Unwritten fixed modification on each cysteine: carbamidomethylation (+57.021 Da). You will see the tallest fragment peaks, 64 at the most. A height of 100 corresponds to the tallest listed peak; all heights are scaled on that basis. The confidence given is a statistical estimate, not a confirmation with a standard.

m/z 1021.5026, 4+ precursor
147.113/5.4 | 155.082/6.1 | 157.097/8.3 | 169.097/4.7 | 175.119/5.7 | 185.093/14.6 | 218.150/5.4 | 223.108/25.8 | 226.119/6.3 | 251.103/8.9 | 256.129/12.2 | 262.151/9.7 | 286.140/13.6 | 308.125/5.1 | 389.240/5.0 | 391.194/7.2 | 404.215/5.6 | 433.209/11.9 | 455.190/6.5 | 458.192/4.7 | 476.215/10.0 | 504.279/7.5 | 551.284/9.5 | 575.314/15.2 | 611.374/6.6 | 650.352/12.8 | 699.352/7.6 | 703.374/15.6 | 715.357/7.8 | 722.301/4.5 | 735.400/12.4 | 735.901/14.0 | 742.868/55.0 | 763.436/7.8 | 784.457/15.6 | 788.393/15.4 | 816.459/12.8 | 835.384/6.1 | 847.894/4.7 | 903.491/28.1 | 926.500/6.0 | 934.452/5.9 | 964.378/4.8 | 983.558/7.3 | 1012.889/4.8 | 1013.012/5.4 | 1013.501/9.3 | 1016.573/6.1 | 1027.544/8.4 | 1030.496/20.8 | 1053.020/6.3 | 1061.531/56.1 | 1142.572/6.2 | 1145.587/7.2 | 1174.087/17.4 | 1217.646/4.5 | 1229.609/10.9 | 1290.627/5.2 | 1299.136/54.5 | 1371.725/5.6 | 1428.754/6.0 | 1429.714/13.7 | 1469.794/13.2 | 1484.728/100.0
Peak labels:
* 175.119 = y1
* 262.151 = y2
* 391.194 = y3
* 504.279 = y4
* 575.314 = y5
* 703.374 = y6
* 816.459 = y7
* 903.491 = y8
* 1016.573 = y9
* 1217.646 = y11
* 1013.012 = y19^2
* 1061.531 = y20^2
* 1174.087 = y23^2
* 1299.136 = y25^2
* 1053.020 = y20-NH3^2
* 1290.627 = y25-NH3^2
* 226.119 = GPA internal
* 308.125 = SYG internal
Assignment: TCMYRLPNVHGRSYGPAPGAGHVQEESNLSLQALESR isolated at M+1
ID confidence: strong
Other candidates: none in contention
Mods: only the fixed ones; Chemical formula: C173H273N55O56S2; Protein: Aminoacyl tRNA synthase complex-interacting multifunctional protein 2 (AIMP2, Q13155); Residues: 22-58; Precursor neutral mass: 4081.981 Da (M+1 peak); Residues whose order the peaks leave open: T1-R12, S13-Y14, G15-A17, G19-E26, S27-N28
Likely co-fragmented peptide: IGIEDSGPYQAQPNAILEK (2+), giving y1 147.113, y3 389.240, y7 784.457, y9 983.558, y12 1371.725, y13 1428.754

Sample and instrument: Taxon: Homo sapiens. For these spectra the fragmentation method was HCD.